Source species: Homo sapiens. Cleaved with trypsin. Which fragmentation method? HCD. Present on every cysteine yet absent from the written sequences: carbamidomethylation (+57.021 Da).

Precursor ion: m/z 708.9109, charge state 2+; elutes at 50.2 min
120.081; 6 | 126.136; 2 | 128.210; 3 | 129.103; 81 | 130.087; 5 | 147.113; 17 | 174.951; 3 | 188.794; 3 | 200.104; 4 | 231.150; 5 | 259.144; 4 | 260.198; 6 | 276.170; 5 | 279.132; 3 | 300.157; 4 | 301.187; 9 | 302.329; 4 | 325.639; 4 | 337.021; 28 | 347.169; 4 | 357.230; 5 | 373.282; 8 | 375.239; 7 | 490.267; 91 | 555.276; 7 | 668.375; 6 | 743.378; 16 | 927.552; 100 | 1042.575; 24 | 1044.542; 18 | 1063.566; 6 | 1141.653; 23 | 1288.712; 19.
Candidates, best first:
#1 KFVDPSAALDLLK [99%]
Mods: none; Chemical formula: C66H109N15O19; Monoisotopic mass: 1415.8024 Da; Error: +3.4 ppm; Explained intensity: 81%; Backbone bonds with an ion: 7 of 12; Protein match: Ubiquitin carboxyl-terminal hydrolase 28 (USP28, Q96RU2); Location: 231-243; Species: Homo sapiens; Neutral mass: 1415.807 Da; Residues whose order the peaks leave open: P5-D10
Peak labels: 147.113 y1, 260.198 y2, 373.282 y3, 927.552 y9, 1042.575 y10, 1141.653 y11, 1288.712 y12, 276.170 b2, 375.239 b3, 490.267 b4, 1044.542 b10, 129.103 y1-H2O, 130.087 y1-NH3, 259.144 b2-NH3, 357.230 b3-H2O, 300.157 int. ALD, 555.276 int. PSAALD, 120.081 immonium F